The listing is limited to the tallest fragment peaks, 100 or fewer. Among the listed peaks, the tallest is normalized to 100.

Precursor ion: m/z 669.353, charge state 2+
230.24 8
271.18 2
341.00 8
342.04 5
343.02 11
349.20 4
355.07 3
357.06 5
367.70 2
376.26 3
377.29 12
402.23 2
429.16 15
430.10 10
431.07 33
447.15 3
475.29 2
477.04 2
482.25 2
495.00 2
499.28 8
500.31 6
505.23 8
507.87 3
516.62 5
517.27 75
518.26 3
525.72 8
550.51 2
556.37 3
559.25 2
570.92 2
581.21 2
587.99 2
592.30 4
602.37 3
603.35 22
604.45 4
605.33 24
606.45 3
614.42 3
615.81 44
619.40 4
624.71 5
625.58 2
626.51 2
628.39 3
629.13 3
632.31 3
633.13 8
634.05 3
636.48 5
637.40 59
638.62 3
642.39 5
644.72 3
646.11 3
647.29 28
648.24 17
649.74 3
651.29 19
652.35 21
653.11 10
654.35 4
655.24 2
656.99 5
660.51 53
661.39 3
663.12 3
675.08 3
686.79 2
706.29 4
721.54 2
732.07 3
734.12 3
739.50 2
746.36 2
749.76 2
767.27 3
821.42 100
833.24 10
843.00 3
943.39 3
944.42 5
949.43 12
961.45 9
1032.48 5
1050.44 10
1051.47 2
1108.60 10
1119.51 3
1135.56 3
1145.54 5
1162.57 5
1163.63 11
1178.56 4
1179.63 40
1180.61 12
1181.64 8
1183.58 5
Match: (+229.16)-FQSNDQTLR (0.99)
Mods: a TMT 6/10/11-plex tag on the N-terminus; Cleavages seen: 8 of 8; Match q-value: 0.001; Source protein: Coatomer subunit gamma-2 (Copg2, D4ABY2); Position in protein: 77-85; Protein's organism: Rattus norvegicus; Termini: one end was not made by the enzyme; Order not fixed by the main ion series: none
Labelled peaks: 271.18: y2-NH3, 349.20: a1, 377.29: b1, 499.28: y4-H2O, 505.23: b2, 517.27: y4, 518.26: y4 isotope, 592.30: b3, 632.31: y5, 660.51: precursor-H2O^2+, 706.29: b4, 746.36: y6, 821.42: b5, 943.39: y8-H2O, 944.42: y8-NH3, 949.43: b6, 961.45: y8, 1032.48: b7-H2O, 1050.44: b7, 1051.47: b7 isotope, 1135.56: a8, 1145.54: b8-H2O, 1163.63: b8

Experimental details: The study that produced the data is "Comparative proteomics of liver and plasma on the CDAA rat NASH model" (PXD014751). The specimen is from Rattus norvegicus. The sample: strain: Han Wistar (RjHan:WI); time: 12 weeks on diet; diet: CDAA and CSAA animals mixed in one TMT plex. Proteins were digested with trypsin. Precursors were fragmented using CID; instrument: Orbitrap Fusion Lumos. Fragment masses are of low resolution, good to about 0.5 m/z.